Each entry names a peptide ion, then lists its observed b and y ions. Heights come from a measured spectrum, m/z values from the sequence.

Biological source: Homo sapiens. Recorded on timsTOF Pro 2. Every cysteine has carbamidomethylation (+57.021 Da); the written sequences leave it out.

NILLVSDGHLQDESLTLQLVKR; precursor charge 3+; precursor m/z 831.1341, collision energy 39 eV
228.13 100 b2
341.22 55 b3
378.76 38 y6 2+
402.28 27 y3
429.28 12 y7 2+
454.30 70 b4
485.82 14 y8 2+
515.37 58 y4
529.34 49 y9 2+
553.37 24 b5
593.86 40 y10 2+
640.40 42 b6
643.42 27 y5
651.37 12 y11 2+
653.34 42 b12 2+
755.43 30 b7
756.51 30 y6
761.38 12 b14 2+
857.56 84 y7
868.99 93 y15 2+
926.50 26 y16 2+
949.51 13 b9
970.02 55 y17 2+
970.64 40 y8
1019.55 95 y18 2+
1076.09 67 y19 2+
1132.63 91 y20 2+
1186.72 13 y10
1301.74 48 y11
1305.68 77 b12
1429.80 12 y12

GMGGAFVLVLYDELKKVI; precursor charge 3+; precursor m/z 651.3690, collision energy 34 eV
359.27 49 y3
504.29 100 y8 2+
521.22 13 b6
1007.58 14 y8
1120.66 66 y9
1219.73 53 y10

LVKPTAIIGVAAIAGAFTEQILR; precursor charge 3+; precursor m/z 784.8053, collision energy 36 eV
288.20 31 y2
341.25 8 b3
380.22 12 y6 2+
401.29 35 y3
447.29 57 b9 2+
496.83 81 b10 2+
517.79 66 y9 2+
529.35 31 y4
532.35 87 b11 2+
553.30 43 y10 2+
567.87 31 b12 2+
610.39 9 b6
624.41 28 b13 2+
658.39 31 y5
659.93 72 b14 2+
723.48 52 b7
723.96 26 b16 2+
759.44 49 y6
836.56 26 b8
848.01 22 b18 2+
893.58 40 b9
906.50 55 y7
907.53 71 y18 2+
958.05 30 y19 2+
977.54 64 y8
992.65 24 b10
1034.56 62 y9
1063.69 41 b11
1089.65 22 b22 2+
1105.60 100 y10
1134.72 38 b12
1218.68 28 y11
1247.81 9 b13
1289.72 11 y12
1360.76 8 y13
1446.90 8 b16

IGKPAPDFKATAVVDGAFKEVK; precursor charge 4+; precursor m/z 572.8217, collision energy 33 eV
375.22 71 y3
389.73 56 y7 2+
447.24 25 y8 2+
467.30 11 b5
503.32 50 y4
546.31 21 y10 2+
563.82 42 b11 2+
581.83 100 y11 2+
632.35 10 y12 2+
650.39 27 y5
679.38 21 b7
721.42 20 y6
778.45 11 y7
826.45 13 b8
893.47 77 y8
893.48 33 b18 2+
995.54 29 y19 2+
1091.61 10 y10
1197.66 40 b12
1263.69 21 y12
1334.73 25 y13

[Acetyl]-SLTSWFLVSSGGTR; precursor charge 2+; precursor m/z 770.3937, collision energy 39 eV
243.13 24 b2
276.17 8 y2
333.19 6 y3
344.18 25 b3
390.21 14 y4
431.21 12 b4
477.24 27 y5
564.27 100 y6
617.29 12 b5
663.34 39 y7
764.36 12 b6
776.43 43 y8
877.45 8 b7
923.49 29 y9
976.51 6 b8
1109.57 15 y10
1196.61 18 y11
1264.62 7 b12
1297.65 12 y12

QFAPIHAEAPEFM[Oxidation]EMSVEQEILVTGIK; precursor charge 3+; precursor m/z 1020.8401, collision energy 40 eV
260.20 78 y2
317.22 48 y3
418.27 94 y4
517.33 100 y5
596.29 82 b11 2+
630.42 61 y6
669.83 41 b12 2+
743.50 13 y7
807.87 37 b14 2+
861.94 30 y15 2+
872.55 54 y8
873.39 17 b15 2+
894.45 73 b8
916.90 53 b16 2+
935.47 13 y16 2+
965.48 24 b9
966.44 69 b17 2+
1000.60 51 y9
1030.96 40 b18 2+
1048.52 34 y18 2+
1084.04 12 y19 2+
1129.65 59 y10
1159.51 12 b20 2+
1191.58 13 b11
1216.05 37 b21 2+
1228.71 27 y11
1252.61 34 y22 2+
1315.75 34 y12
1338.65 58 b12
1357.67 31 y24 2+
1446.79 42 y13
1457.70 13 b26 2+

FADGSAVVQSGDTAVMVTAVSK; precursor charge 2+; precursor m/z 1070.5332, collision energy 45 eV
219.11 100 b2
333.21 44 y3
334.14 35 b3
404.25 81 y4
478.19 22 b5
505.30 54 y5
549.23 16 b6
604.37 78 y6
648.30 65 b7
735.41 83 y7
747.37 43 b8
834.48 17 y8
875.43 16 b9
905.51 49 y9
962.46 75 b10
1006.56 84 y10
1121.59 19 y11
1178.61 16 y12
1235.55 59 b13
1265.64 35 y13
1393.70 19 y14
1405.66 38 b15
1492.77 33 y15
1536.70 36 b16
1591.84 32 y16

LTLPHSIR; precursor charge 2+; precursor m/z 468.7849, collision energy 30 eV
215.14 15 b2
288.20 8 y2
375.24 18 y3
512.29 26 y4
609.35 100 y5
722.43 19 y6
823.48 12 y7

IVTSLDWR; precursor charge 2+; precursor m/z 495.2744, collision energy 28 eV
361.20 65 y2
476.23 96 y3
589.31 19 y4
676.34 80 y5
777.39 98 y6
876.46 100 y7

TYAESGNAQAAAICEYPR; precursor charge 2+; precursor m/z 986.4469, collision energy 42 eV
265.12 29 b2
272.17 82 y2
336.16 46 b3
435.24 85 y3
465.20 44 b4
552.23 10 b5
564.28 64 y4
609.25 53 b6
723.29 23 b7
724.31 78 y5
794.33 12 b8
837.39 46 y6
908.43 51 y7
922.39 32 b9
979.47 56 y8
993.43 10 b10
1050.50 100 y9
1064.46 27 b11
1135.50 27 b12
1178.56 30 y10
1248.59 24 b13
1249.60 22 y11
1363.64 23 y12
1420.66 41 y13
1507.70 11 y14
1636.74 10 y15